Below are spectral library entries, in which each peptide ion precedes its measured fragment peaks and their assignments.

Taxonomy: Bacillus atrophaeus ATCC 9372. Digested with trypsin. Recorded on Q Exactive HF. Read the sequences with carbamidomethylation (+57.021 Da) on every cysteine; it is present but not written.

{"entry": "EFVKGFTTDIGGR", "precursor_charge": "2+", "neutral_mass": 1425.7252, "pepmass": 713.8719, "moz": [1150.632, 1068.475, 1051.541, 1036.487, 955.395, 925.963, 923.458, 866.436, 840.371, 719.366, 705.362, 704.860, 526.274, 508.756, 402.246, 359.162, 358.163, 338.030, 277.119, 254.941, 249.124, 230.077, 229.117, 228.170, 201.124, 175.118, 173.185, 159.076, 147.113, 144.057, 142.241, 136.076, 129.102, 120.081, 110.071], "int": [9, 9, 29, 7, 17, 19, 100, 18, 7, 16, 23, 20, 28, 6, 23, 6, 15, 7, 37, 6, 21, 9, 19, 17, 34, 11, 6, 6, 10, 6, 6, 12, 78, 8, 12], "ion": ["y11", "", "y10", "", "", "", "y9", "y8", "", "y7", "parent-NH3²⁺", "parent-H2O²⁺", "y10²⁺", "", "y4", "", "", "", "b2", "", "a2", "", "internal DI", "internal VK", "internal DI-CO", "y1", "", "", "", "", "", "", "", "imm. F", ""]}
Match probability: 99%

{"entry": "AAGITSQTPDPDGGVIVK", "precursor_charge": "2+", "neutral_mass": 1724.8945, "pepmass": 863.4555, "moz": [1413.716, 1312.665, 1209.626, 1208.603, 1097.579, 996.535, 978.534, 899.479, 784.454, 751.349, 730.365, 712.364, 572.375, 539.281, 501.263, 483.257, 414.234, 398.269, 396.222, 386.237, 369.214, 359.263, 351.201, 325.190, 317.145, 313.186, 301.150, 285.191, 283.138, 272.159, 246.180, 236.485, 230.113, 222.999, 212.102, 200.120, 200.103, 147.112, 143.117, 143.081, 131.509, 129.102, 121.848], "int": [23, 19, 9, 13, 34, 100, 5, 8, 76, 10, 8, 10, 19, 9, 5, 7, 10, 4, 11, 6, 5, 9, 5, 4, 8, 16, 5, 34, 6, 11, 6, 4, 6, 4, 5, 4, 25, 9, 20, 6, 4, 5, 4], "ion": ["y14", "y13", "", "y12-NH3", "y11", "y10", "", "y9", "y8", "", "b8", "b8-H2O", "y6", "internal PDGGVI", "b6", "b6-H2O", "b5", "", "b5-H2O", "a5", "", "y3", "", "", "internal TSQ", "b4", "", "a4", "", "internal GIT", "y2", "", "internal QT", "", "internal QT-H2O", "", "b3", "y1", "", "b2", "", "y1-H2O", ""]}
Match probability: 99%

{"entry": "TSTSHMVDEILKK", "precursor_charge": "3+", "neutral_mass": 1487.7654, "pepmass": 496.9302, "moz": [1173.655, 976.538, 975.548, 914.543, 913.560, 844.514, 812.496, 776.428, 745.427, 741.459, 731.398, 694.876, 694.364, 665.361, 651.372, 650.849, 615.366, 613.366, 600.326, 596.335, 587.336, 561.300, 556.809, 539.309, 538.806, 516.312, 502.299, 501.374, 476.250, 437.245, 429.197, 415.196, 403.230, 389.217, 388.291, 362.170, 344.158, 326.146, 313.188, 309.190, 307.186, 275.207, 274.187, 261.123, 242.186, 233.129, 216.133, 200.139, 189.087, 185.092, 183.149, 175.119, 161.092, 157.097, 147.113, 143.081, 141.102, 136.076, 130.086, 129.102, 120.081, 116.071, 110.071, 106.087], "int": [7, 4, 8, 4, 10, 10, 7, 4, 7, 8, 4, 10, 13, 11, 9, 10, 6, 69, 6, 4, 18, 5, 11, 4, 4, 8, 10, 5, 4, 4, 6, 7, 5, 5, 6, 6, 4, 4, 8, 4, 12, 7, 21, 6, 5, 14, 9, 5, 11, 7, 4, 11, 18, 7, 14, 6, 4, 10, 6, 100, 7, 5, 6, 4], "ion": ["", "", "y8", "", "", "y7", "", "", "", "", "", "", "y12²⁺", "", "", "y11²⁺", "", "", "y10²⁺", "", "", "", "y9²⁺", "", "", "", "", "y4", "", "", "", "", "", "", "y3", "", "", "internal TSH", "", "", "", "y2", "", "", "", "", "", "", "b2", "", "", "", "a2", "", "y1", "", "", "", "y1-NH3", "y1-H2O", "", "", "imm. H", ""]}
Match probability: 99%

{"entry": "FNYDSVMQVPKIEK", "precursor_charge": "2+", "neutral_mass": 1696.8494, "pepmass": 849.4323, "moz": [1436.737, 1273.679, 1255.643, 1158.647, 1071.623, 972.552, 950.335, 844.730, 844.398, 844.087, 830.749, 830.082, 713.448, 614.386, 579.821, 561.785, 544.203, 523.175, 417.048, 389.234, 264.811, 262.119, 258.142, 245.091, 226.155, 217.098, 215.208, 147.113, 136.075, 130.086, 129.102, 120.080], "int": [15, 23, 18, 22, 18, 48, 11, 15, 26, 21, 20, 17, 26, 100, 14, 13, 11, 10, 10, 12, 8, 61, 15, 14, 17, 17, 8, 10, 11, 10, 17, 45], "ion": ["y12", "y11", "", "y10", "y9", "y8", "", "", "", "", "", "", "y6", "y5", "y10²⁺", "", "", "b4-NH3", "", "y3", "", "b2", "y2-H2O", "b2-NH3", "internal PK", "", "", "y1", "imm. Y", "y1-NH3", "y1-H2O", "imm. F"]}
Match probability: 99%

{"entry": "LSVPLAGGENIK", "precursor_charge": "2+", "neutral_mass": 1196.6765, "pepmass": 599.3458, "moz": [1176.574, 985.467, 948.509, 921.461, 898.498, 856.424, 819.409, 801.444, 792.420, 764.388, 756.391, 752.395, 706.329, 688.361, 635.352, 617.330, 589.295, 588.793, 587.286, 566.797, 499.285, 449.753, 368.707, 355.196, 315.202, 304.126, 282.179, 265.117, 244.164, 240.097, 237.122, 235.142, 233.092, 227.176, 226.154, 223.107, 215.138, 211.144, 208.107, 204.133, 201.123, 200.138, 191.117, 187.144, 185.127, 183.149, 183.112, 175.118, 173.128, 171.112, 159.091, 157.133, 147.112, 143.117, 136.075, 130.086, 129.102, 120.081, 110.071, 102.055, 101.071, 86.097, 84.081, 84.045], "int": [14, 10, 11, 11, 100, 10, 7, 32, 7, 11, 10, 9, 18, 66, 26, 23, 31, 28, 7, 6, 8, 72, 8, 7, 64, 15, 35, 11, 52, 7, 58, 8, 7, 6, 20, 11, 18, 28, 9, 10, 26, 6, 9, 40, 19, 32, 11, 11, 8, 8, 10, 13, 29, 11, 49, 12, 59, 23, 13, 6, 32, 96, 31, 22], "ion": ["", "", "", "b10-NH3", "y9", "", "", "y8", "", "", "", "", "", "y7", "", "y6", "", "", "", "", "y10²⁺", "y9²⁺", "", "", "", "", "b3-H2O", "", "", "", "", "", "", "", "", "", "", "", "", "", "b2", "", "", "", "", "", "b2-H2O", "", "a2", "", "", "", "y1", "", "", "y1-NH3", "y1-H2O", "", "", "imm. E", "", "imm. L/I", "imm. K-NH3", "imm. E-H2O"]}
Match probability: 99%

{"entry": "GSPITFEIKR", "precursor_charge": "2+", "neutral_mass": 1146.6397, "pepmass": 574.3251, "moz": [1003.584, 968.461, 906.537, 793.455, 725.377, 692.408, 654.341, 565.311, 545.337, 529.260, 502.302, 493.292, 457.084, 310.500, 303.208, 254.184, 251.102, 244.091, 226.156, 224.100, 222.653, 211.144, 183.149, 181.097, 175.118, 143.081, 136.075, 129.102, 129.066, 102.055, 101.071, 86.097, 84.081, 84.045], "int": [6, 16, 11, 38, 8, 15, 10, 5, 8, 6, 31, 7, 6, 5, 7, 5, 10, 6, 8, 6, 5, 11, 28, 11, 10, 6, 100, 26, 7, 7, 6, 31, 20, 8], "ion": ["y8", "", "y7", "y6", "", "y5", "", "parent-H2O²⁺", "y4", "", "y8²⁺", "y8-H2O²⁺", "", "", "y2", "", "", "", "", "b3-H2O", "", "", "", "", "y1", "", "", "", "", "imm. E", "", "imm. L/I", "imm. K-NH3", "imm. E-H2O"]}
Match probability: 99%